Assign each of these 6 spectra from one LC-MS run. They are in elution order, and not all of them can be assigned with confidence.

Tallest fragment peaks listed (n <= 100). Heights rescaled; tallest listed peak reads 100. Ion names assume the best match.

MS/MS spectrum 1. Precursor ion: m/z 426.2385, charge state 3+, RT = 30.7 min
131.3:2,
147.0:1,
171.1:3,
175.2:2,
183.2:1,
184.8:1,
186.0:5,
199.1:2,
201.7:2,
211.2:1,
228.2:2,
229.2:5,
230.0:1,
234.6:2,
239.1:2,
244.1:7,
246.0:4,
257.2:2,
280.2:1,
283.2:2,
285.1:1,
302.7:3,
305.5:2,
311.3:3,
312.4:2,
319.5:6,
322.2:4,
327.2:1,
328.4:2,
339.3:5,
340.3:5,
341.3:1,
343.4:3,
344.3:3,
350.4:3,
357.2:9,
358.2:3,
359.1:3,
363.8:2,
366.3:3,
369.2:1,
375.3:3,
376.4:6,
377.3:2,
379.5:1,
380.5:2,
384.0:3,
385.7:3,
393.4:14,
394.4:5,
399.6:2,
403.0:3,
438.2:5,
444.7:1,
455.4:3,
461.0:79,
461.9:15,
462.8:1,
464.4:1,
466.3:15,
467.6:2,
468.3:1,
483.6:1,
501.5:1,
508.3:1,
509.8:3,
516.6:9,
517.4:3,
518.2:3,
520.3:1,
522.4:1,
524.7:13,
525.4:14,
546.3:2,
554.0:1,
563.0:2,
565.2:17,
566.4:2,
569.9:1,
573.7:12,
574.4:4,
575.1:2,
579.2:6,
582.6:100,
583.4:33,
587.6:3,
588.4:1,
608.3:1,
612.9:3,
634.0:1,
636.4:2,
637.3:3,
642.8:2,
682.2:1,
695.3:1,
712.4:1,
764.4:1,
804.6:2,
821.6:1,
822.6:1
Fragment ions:
m/z 175.2: y1
m/z 229.2: b2
m/z 357.2: b3
m/z 461.0: y8^2
m/z 466.3: y3
m/z 516.6: y9-NH3^2
m/z 524.7: y9^2
m/z 565.2: y4
m/z 566.4: y4 isotope
m/z 582.6: y10^2
ID: LN[+0.9840]QVANAVYKR - 0.75; LNQ[+0.9840]VANAVYKR - 0.15; LNQVAN[+0.9840]AVYKR - 0.10
Positional isomers that this scan does not fully resolve.

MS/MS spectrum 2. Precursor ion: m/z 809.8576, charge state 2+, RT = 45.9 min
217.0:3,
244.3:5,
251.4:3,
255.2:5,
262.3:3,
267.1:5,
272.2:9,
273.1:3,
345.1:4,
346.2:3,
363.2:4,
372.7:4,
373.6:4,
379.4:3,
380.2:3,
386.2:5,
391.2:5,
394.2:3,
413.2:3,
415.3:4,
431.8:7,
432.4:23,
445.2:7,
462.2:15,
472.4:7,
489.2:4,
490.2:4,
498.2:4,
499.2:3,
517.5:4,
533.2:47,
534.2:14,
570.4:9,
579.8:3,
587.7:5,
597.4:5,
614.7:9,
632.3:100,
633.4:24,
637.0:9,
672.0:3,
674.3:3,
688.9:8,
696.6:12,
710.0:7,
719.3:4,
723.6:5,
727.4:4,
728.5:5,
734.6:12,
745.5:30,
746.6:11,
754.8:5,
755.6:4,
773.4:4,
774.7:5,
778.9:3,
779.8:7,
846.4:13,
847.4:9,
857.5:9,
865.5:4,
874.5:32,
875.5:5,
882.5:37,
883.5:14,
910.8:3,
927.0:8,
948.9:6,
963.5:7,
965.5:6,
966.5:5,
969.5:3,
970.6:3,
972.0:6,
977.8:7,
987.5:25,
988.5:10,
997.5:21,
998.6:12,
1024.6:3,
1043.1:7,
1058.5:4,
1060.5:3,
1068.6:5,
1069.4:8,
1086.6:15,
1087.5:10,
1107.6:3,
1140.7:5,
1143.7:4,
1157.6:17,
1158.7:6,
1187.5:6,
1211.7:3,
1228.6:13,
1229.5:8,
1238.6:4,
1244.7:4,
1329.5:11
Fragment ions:
m/z 244.3: b2
m/z 255.2: y2-NH3
m/z 272.2: y2
m/z 363.2: a3
m/z 391.2: b3
m/z 415.3: y3-NH3
m/z 432.4: y3
m/z 445.2: b4-NH3
m/z 462.2: b4
m/z 533.2: y4
m/z 534.2: y4 isotope
m/z 570.4: y9-H2O^2
m/z 614.7: y10^2
m/z 632.3: y5
m/z 633.4: y5 isotope
m/z 719.3: b6-H2O
m/z 727.4: y6-H2O
m/z 728.5: y6-NH3
m/z 745.5: y6
m/z 746.6: y6 isotope
m/z 846.4: a7
m/z 865.5: y7-NH3
m/z 874.5: b7
m/z 875.5: b7 isotope
m/z 882.5: y7
m/z 883.5: y7 isotope
m/z 969.5: b8-H2O
m/z 987.5: b8
m/z 988.5: b8 isotope
m/z 997.5: y8
m/z 998.6: y8 isotope
m/z 1058.5: a9
m/z 1069.4: b9-NH3
m/z 1086.6: b9
m/z 1087.5: b9 isotope
m/z 1157.6: y9
m/z 1158.7: y9 isotope
m/z 1187.5: b10
m/z 1211.7: y10-NH3
m/z 1228.6: y10
m/z 1229.5: y10 isotope
ID: [+27.9949]-NTFAC[+57.0215]DHIVTC[+57.0215]PR - 0.85; other - 0.15

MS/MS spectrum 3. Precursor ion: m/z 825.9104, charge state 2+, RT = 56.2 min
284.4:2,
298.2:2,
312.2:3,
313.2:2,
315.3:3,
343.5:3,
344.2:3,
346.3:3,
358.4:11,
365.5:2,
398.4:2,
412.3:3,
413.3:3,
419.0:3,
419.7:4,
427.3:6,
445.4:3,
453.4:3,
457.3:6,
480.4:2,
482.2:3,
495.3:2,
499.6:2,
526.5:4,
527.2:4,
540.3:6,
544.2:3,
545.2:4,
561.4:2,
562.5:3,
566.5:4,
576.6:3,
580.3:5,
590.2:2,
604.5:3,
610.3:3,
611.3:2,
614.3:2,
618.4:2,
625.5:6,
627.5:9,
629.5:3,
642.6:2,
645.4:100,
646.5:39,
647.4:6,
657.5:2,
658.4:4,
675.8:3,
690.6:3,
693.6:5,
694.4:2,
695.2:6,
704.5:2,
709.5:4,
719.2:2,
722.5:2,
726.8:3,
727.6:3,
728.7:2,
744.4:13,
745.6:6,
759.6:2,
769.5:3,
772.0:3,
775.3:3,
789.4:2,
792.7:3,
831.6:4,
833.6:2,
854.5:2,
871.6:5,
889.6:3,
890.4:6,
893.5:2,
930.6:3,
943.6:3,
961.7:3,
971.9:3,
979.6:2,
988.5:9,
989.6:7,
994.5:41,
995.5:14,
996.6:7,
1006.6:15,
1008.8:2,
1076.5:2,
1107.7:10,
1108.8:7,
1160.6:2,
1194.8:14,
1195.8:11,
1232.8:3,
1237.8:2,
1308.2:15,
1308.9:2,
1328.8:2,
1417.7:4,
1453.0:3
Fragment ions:
m/z 457.3: b4
m/z 526.5: b5-H2O
m/z 527.2: b5-NH3
m/z 544.2: b5
m/z 627.5: y6-H2O
m/z 629.5: a6
m/z 645.4: y6
m/z 646.5: y6 isotope
m/z 657.5: b6
m/z 744.4: y7
m/z 745.6: y7 isotope
m/z 831.6: y8
m/z 889.6: b8-H2O
m/z 890.4: b8-NH3
m/z 988.5: b9-H2O
m/z 994.5: y9
m/z 995.5: y9 isotope
m/z 1006.6: b9
m/z 1107.7: y10
m/z 1108.8: y10 isotope
m/z 1194.8: y11
m/z 1195.8: y11 isotope
m/z 1232.8: b11
m/z 1417.7: b13
ID: VN[+0.9840]ELSLYSVPEGQSK - 0.95

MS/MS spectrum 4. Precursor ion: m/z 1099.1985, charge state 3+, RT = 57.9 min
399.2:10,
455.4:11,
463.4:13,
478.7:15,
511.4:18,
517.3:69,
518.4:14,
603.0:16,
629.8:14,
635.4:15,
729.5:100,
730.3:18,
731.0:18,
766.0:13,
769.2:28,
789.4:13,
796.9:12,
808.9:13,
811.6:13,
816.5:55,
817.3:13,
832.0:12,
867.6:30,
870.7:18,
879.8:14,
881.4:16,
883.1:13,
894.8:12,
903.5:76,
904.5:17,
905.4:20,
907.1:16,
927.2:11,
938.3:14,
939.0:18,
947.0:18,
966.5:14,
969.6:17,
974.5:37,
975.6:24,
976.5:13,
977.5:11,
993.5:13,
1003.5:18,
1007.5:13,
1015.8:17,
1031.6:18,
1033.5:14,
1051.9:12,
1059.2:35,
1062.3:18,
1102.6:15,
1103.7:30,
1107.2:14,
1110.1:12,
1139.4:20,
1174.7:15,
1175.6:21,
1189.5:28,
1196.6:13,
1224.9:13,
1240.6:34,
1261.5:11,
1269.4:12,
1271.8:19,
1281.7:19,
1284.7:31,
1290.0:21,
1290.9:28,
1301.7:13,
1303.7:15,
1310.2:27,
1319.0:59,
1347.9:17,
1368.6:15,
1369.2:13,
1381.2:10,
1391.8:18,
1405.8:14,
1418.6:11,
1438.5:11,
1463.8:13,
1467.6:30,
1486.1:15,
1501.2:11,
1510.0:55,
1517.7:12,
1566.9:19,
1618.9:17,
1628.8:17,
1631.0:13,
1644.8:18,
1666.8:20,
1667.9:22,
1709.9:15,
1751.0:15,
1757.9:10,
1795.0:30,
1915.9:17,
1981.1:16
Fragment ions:
m/z 517.3: y4
m/z 518.4: y4 isotope
m/z 729.5: y6
m/z 730.3: y6 isotope
m/z 816.5: y7
m/z 817.3: y7 isotope
m/z 879.8: y25^3
m/z 903.5: y8
m/z 904.5: y8 isotope
m/z 947.0: b18^2
m/z 974.5: y9
m/z 975.6: y9 isotope
m/z 1003.5: b19^2
m/z 1103.7: y10
m/z 1174.7: y11
m/z 1196.6: b23^2
m/z 1261.5: y23^2
m/z 1319.0: y25^2
m/z 1368.6: y26^2
m/z 1510.0: y29^2
m/z 1628.8: y15
m/z 1666.8: b16
m/z 1667.9: b16 isotope
ID: YLSPVVGGSQAQHLDNPELDAEASSPDLQTR at M+1 - 0.60; YLSPVVGGSQAQ[+0.9840]HLDNPELDAEASSPDLQTR - 0.10; YLSPVVGGSQ[+0.9840]AQHLDNPELDAEASSPDLQTR - 0.05; YLSPVVGGSQAQHLDN[+0.9840]PELDAEASSPDLQTR - 0.05; other - 0.20

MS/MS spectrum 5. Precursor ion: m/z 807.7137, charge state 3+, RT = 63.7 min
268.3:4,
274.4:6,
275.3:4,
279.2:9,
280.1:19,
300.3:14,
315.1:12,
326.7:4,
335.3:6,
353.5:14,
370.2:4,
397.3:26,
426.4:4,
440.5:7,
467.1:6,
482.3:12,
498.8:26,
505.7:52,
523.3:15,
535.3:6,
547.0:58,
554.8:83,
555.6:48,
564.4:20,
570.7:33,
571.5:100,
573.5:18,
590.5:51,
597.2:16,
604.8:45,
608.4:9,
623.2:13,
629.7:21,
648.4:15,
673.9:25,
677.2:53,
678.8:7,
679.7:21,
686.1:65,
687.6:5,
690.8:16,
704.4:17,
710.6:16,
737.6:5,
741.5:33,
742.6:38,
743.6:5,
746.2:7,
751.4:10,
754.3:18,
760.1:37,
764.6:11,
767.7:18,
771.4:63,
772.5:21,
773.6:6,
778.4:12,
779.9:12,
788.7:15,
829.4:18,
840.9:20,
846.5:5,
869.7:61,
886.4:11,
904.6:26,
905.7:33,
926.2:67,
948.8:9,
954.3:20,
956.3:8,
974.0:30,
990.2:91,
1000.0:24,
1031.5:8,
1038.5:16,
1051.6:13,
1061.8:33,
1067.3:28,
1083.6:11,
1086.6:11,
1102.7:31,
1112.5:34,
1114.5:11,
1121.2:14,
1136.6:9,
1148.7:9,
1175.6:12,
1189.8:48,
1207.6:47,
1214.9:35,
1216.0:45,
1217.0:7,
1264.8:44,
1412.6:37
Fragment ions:
m/z 554.8: b10^2
m/z 571.5: y6
m/z 686.1: b12^2
m/z 741.5: y8
m/z 778.4: b21^3
m/z 829.4: b8-H2O
m/z 840.9: b14^2
m/z 869.7: b15^2
m/z 904.6: y9
m/z 926.2: b16^2
m/z 1038.5: b18^2
m/z 1051.6: y10
m/z 1067.3: b19^2
m/z 1102.7: b20^2
m/z 1207.6: b11
m/z 1214.9: y11
ID: [+27.9949]-DSHHPASSFNVYFYGIPQGAKA - 0.65; other - 0.35

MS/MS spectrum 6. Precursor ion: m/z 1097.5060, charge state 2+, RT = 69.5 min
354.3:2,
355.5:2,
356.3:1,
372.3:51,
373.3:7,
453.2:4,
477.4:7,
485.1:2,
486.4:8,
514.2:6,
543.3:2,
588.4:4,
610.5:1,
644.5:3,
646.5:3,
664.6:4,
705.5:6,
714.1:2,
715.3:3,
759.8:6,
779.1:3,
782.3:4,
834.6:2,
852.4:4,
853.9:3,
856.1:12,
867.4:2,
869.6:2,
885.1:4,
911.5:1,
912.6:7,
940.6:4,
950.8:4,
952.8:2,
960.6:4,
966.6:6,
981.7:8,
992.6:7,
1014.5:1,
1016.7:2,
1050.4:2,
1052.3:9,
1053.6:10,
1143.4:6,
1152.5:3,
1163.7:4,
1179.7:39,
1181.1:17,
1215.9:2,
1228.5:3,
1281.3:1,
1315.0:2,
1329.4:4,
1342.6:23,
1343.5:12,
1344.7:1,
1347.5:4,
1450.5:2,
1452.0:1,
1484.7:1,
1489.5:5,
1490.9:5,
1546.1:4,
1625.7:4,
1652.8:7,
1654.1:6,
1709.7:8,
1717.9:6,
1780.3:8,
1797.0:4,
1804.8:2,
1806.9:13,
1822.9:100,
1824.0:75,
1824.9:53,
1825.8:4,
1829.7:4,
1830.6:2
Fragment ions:
m/z 354.3: y4-H2O
m/z 372.3: y4
m/z 373.3: y4 isotope
m/z 477.4: b4
m/z 705.5: y7
m/z 852.4: y8
m/z 966.6: b9
m/z 1179.7: b11
m/z 1342.6: b12
m/z 1343.5: b12 isotope
m/z 1652.8: b14
m/z 1709.7: b15
m/z 1717.9: y16
m/z 1804.8: b16-H2O
m/z 1822.9: b16
m/z 1824.0: b16 isotope
ID: DSHHPASSFNVYFYGIPQGA - 0.90

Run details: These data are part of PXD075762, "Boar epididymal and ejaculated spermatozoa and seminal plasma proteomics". The sample material stems from Sus scrofa domesticus. SDS protein extraction, SDS-PAGE (4-20%) cut into 20 bands, in-gel digestion, C18 zip-tip cleanup; nanoLC (PepMap C18 50 cm, 90 min gradient) on LTQ Orbitrap Velos, positive DDA top-20 CID. The digestion used trypsin. Instrument: LTQ Orbitrap Velos (fragmentation by CID). Expect fragment mass errors of up to 0.5 m/z.